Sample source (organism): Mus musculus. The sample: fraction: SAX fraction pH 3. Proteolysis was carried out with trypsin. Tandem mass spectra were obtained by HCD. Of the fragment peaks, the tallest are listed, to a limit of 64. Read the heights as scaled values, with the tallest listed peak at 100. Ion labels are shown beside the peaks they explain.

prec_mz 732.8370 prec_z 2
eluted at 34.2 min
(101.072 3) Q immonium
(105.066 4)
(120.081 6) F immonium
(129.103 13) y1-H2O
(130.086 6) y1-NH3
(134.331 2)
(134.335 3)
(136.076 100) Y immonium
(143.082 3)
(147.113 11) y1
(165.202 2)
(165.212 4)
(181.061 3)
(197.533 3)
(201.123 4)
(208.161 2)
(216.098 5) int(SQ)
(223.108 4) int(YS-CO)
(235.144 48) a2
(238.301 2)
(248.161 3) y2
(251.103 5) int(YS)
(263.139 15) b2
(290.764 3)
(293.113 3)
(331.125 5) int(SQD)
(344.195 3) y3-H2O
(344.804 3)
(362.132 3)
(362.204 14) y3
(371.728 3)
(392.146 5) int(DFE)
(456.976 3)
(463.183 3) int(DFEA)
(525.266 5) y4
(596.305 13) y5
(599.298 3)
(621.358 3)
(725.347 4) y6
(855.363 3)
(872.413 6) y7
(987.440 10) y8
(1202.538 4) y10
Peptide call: VYSQDFEAYNTK
Confidence: 99%
Modifications: none
Formula: C66H93N15O23
Precursor mass error: +1.8 ppm
Intensity explained: 83%
Source protein: Apolipoprotein B-100 (Apob, E9Q414)
Protein's organism: Mus musculus
Observed mass: 1463.659 Da
Order not shown by the fragments: V1-Y2, S3-Q4